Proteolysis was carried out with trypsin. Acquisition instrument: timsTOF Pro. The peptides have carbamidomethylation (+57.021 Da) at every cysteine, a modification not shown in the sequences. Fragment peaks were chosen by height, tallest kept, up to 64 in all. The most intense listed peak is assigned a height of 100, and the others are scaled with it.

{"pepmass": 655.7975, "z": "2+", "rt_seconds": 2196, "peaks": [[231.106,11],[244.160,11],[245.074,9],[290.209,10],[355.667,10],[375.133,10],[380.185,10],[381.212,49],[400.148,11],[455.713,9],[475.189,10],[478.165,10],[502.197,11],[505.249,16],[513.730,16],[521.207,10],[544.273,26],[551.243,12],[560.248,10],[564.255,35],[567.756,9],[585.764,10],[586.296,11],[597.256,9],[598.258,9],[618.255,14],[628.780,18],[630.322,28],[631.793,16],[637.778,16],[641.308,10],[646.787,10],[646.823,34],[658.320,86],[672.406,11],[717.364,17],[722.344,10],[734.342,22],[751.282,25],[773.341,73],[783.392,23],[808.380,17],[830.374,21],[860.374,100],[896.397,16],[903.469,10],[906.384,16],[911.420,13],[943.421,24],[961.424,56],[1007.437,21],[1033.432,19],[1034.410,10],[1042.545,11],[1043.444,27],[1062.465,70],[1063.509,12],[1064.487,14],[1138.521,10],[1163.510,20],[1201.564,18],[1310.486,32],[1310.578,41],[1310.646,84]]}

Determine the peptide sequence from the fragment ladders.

Precursor record: m/z 655.7975 | charge 2+ | neutral mass 1309.580 Da.

y series (read from the C-terminus; start 19.018, water plus a proton):
y 381.212: +362.194 = an open gap
y 544.273: +163.061 = Y
y 658.320: +114.047 = perhaps N, or G + G
y 773.341: +115.021 = D
y 860.374: +87.033 = S
y 961.424: +101.050 = T
y 1062.465: +101.041 = T
y 1163.510: +101.045 = T
What is left from the last y ion to MH+: 147.08 = F

Together the steps give FTTTSD[114.047 Da]Y[362.194 Da], with each open stretch written as its mass.

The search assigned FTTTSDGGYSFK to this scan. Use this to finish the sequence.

The gap of 114.047 is GG, calculated 114.043.
The gap of 362.194 is SFK, calculated 362.195.
Whole peptide: calculated 1309.583 Da, measured 1309.580.

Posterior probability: 99%
Identified fragments: y_3 381.21 | y_4 544.27 | precursor-H2O²⁺ 646.79 | y_6 658.32 | y_7 773.34 | y_8 860.37 | y_9-H2O 943.42 | y_9 961.42 | y_10 1062.47 | y_11 1163.51 | precursor 1310.58